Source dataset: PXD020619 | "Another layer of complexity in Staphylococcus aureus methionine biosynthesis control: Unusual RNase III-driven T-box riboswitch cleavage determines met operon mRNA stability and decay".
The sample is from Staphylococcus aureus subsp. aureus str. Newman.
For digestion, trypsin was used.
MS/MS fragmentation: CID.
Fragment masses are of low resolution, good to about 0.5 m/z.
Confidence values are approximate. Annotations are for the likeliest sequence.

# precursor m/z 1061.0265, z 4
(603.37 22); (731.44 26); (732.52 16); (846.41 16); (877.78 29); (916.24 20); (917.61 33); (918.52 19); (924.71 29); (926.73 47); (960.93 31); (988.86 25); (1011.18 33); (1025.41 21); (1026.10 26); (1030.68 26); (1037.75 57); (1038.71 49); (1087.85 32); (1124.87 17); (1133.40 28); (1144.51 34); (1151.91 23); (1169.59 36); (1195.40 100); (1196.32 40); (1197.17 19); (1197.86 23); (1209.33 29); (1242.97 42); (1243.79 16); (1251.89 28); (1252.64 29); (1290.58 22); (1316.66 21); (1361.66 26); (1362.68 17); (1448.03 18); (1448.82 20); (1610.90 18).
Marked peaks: nothing assigned
Candidate: unknown
Neutral mass: 4240.077 Da